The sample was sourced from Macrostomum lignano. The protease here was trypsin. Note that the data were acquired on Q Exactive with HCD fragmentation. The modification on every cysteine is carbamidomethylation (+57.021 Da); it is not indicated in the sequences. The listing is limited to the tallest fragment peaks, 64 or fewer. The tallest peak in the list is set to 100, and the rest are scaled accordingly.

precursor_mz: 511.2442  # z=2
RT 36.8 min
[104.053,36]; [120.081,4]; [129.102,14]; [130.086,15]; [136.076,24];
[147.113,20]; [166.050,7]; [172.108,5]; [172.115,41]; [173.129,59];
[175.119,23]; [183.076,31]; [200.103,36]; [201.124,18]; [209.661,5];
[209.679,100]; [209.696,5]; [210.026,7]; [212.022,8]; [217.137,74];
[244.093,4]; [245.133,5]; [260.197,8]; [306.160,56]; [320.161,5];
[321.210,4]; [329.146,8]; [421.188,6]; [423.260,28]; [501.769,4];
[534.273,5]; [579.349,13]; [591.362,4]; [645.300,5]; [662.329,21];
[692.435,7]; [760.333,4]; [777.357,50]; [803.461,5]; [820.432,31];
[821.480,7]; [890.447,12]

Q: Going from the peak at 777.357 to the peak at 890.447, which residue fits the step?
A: The interval measures 113.090 and matches leucine or isoleucine (L/I), residue mass 113.084.

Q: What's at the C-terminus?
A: Arginine, R.

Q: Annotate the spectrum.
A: 104.053 [M immonium], 175.119 [y1], 217.137 [a2], 245.133 [b2], 306.160 [y2], 421.188 [y3], 534.273 [y4], 645.300 [y5-NH3], 662.329 [y5], 760.333 [y6-NH3], 777.357 [y6], 890.447 [y7]

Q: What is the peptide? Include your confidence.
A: MLDQLDMR (99%)

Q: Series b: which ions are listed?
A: b2.

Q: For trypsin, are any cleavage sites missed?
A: Missed cleavages: none.

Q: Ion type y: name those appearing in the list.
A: y1, y2, y3, y4, y5, y6 and y7.